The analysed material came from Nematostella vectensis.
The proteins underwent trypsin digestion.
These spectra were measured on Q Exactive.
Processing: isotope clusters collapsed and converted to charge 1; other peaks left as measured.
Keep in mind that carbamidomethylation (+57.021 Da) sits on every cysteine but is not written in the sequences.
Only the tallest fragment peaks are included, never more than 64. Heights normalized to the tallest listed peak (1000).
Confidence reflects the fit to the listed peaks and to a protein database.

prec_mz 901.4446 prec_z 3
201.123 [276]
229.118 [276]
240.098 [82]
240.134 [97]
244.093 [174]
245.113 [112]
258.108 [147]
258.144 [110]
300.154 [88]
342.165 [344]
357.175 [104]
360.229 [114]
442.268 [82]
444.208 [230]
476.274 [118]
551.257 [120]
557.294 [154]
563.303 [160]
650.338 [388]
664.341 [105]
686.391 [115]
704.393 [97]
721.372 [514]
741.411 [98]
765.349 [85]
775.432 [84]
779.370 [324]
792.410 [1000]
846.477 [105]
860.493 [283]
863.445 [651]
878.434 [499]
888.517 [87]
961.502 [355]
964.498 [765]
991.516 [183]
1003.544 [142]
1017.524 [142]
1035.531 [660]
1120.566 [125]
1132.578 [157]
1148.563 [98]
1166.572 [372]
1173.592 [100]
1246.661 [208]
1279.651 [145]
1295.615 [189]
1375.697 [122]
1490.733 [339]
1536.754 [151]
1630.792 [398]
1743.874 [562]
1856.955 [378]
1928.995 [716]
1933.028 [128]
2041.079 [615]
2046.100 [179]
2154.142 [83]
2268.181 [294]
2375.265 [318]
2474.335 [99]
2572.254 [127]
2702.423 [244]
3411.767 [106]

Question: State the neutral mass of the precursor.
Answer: (m/z − 1.00728) × 3 = 2701.312 Da.

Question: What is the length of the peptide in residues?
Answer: Length: 25 residues.

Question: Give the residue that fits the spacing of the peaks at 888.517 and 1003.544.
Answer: The step is 115.027; aspartate (D) has residue mass 115.027 and matches it.

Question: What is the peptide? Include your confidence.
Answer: EKLAYVALDFEQEMATAAASSSLEK
How sure: 0.99

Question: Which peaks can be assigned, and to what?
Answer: 476.274 is y4 | 563.303 is y5 | 650.338 is y6 | 721.372 is y7 | 792.410 is y8 | 863.445 is y9 | 964.498 is y10 | 1035.531 is y11 | 1166.572 is y12 | 1295.615 is y13 | 258.144 is b2 | 442.268 is b4 | 704.393 is b6 | 775.432 is b7 | 888.517 is b8 | 1003.544 is b9 | 1279.651 is b11 | 1536.754 is b13 | 1017.524 is y11-H2O | 1148.563 is y12-H2O | 240.134 is b2-H2O | 686.391 is b6-H2O | 300.154 is int. ALD

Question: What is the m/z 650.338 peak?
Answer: The identity of the m/z 650.338 peak is y6: the last 6 residues (SSSLEK), charge 1+.

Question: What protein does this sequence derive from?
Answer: Actin (NEMVEDRAFT_v1g169611, A7SEB1), residues 214 to 238.